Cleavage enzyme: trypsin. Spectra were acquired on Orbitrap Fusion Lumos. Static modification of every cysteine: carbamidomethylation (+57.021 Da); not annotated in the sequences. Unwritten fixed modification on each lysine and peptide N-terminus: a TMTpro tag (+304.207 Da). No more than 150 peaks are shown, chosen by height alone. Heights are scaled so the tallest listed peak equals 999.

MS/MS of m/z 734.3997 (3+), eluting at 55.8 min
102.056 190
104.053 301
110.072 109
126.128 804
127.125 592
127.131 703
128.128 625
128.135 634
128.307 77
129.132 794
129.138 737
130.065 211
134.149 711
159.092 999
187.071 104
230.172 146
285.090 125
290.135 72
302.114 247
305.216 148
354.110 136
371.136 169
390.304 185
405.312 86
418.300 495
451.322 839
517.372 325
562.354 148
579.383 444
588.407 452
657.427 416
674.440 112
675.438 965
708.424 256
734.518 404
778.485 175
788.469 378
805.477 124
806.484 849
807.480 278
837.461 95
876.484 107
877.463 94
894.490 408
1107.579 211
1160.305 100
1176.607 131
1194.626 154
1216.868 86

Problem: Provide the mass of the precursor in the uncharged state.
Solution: Neutral mass: 2200.177 Da; formula: (m/z − 1.00728) × 3.

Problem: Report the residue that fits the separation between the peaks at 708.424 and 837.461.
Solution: That is a gap of 129.037, so it matches glutamate (E) (residue mass 129.043).

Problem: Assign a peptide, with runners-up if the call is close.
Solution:
- IVASMWDSLGEEQK [99%]

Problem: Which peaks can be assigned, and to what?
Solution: y1 at 451.32; y2 at 579.38; y3 at 708.42; y4 at 837.46; y5 at 894.49; b1 at 418.30; b2 at 517.37; b3 at 588.41; b4 at 675.44; b5 at 806.48; b7 at 1107.58; b8 at 1194.63; y2-NH3 at 562.35; y5-H2O at 876.48; y5-NH3 at 877.46; b4-H2O at 657.43; b5-H2O at 788.47; b8-H2O at 1176.61; a1 at 390.30; a5 at 778.49; int GE at 187.07; int WD at 302.11; immonium E at 102.06; immonium M at 104.05; immonium W at 159.09; whole tag at 305.22; reporter ion at 126.13; reporter ion at 127.13; reporter ion at 127.13; reporter ion at 128.13; reporter ion at 128.14; reporter ion at 129.13; reporter ion at 129.14; reporter ion at 134.15

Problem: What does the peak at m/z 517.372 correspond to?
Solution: Peak at m/z 517.372, assigned b2: the first 2 residues (IV), charge 1+.

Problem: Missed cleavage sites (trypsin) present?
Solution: No.